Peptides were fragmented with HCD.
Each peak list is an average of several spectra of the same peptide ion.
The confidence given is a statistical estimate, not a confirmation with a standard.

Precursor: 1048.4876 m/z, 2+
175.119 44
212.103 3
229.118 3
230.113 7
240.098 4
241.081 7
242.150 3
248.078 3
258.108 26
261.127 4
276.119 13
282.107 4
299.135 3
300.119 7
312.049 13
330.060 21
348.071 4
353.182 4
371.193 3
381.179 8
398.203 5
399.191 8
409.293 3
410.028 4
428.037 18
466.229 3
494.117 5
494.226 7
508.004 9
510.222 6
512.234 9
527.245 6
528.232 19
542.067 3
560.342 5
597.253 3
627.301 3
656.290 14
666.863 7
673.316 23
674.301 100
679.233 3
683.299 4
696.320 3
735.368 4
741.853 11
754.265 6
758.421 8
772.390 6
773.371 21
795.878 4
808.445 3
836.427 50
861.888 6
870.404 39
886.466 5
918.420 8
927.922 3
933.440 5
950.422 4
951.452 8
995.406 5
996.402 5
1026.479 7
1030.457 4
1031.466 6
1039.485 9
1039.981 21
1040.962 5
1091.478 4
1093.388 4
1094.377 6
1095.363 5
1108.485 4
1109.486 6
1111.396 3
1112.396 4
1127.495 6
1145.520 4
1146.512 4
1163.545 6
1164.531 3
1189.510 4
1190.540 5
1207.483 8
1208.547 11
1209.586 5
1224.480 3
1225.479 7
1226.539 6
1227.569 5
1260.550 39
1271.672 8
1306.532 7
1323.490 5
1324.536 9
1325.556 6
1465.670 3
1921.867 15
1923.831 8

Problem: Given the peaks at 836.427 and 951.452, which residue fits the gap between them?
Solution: Observed difference: 115.025. Matching residue: aspartate (D). Residue mass: 115.027.

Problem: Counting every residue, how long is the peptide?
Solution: Residues: 17.

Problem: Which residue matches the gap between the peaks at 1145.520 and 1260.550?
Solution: The gap equals 115.030 and corresponds to aspartate (D), which has a residue mass of 115.027.

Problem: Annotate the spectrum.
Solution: 175.119 (y1) | 242.150 (b2) | 597.253 (b5-NH3) | 741.853 (y12²⁺) | 836.427 (y7) | 861.888 (y14-NH3²⁺) | 870.404 (y14²⁺) | 927.922 (y15²⁺) | 933.440 (b7) | 951.452 (y8) | 1030.457 (b8-H2O) | 1039.485 (prec-H2O²⁺) | 1039.981 (prec-NH3²⁺) | 1145.520 (b9) | 1146.512 (y10-NH3) | 1163.545 (y10) | 1164.531 (y10 iso1) | 1260.550 (b10) | 1465.670 (y12-NH3) | 1921.867 (b16)

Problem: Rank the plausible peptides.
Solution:
* IQDQEYRDPDTGQLFDR (very high)